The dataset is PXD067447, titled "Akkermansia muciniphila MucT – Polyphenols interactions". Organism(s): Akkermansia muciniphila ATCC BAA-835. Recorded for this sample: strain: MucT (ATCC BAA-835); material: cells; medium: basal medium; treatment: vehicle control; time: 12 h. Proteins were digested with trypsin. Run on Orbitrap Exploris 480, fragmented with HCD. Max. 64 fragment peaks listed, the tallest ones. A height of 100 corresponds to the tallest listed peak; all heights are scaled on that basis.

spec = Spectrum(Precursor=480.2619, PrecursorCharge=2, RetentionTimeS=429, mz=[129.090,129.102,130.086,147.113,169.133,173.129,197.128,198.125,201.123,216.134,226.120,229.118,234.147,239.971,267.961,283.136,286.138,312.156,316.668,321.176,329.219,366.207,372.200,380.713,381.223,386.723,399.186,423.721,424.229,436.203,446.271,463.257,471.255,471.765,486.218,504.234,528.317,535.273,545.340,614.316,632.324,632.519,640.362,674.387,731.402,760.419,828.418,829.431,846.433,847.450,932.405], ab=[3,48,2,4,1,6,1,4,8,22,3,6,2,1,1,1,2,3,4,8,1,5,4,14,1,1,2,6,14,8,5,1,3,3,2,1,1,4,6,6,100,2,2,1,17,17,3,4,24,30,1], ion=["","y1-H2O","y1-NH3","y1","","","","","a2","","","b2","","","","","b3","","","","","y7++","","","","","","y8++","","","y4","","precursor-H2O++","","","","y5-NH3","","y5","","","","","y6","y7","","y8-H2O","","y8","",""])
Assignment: IDGEVGNKK - almost certain, 99%
Theoretical neutral mass: 958.5084 Da; Precursor error: +0.9 ppm; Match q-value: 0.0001; Source protein: Fructose-bisphosphate aldolase (Amuc_0721, B2UQ23); Location: 298-306; Taxon: Akkermansia muciniphila; Precursor neutral mass: 958.509 Da; Order taken from the database: G6-K8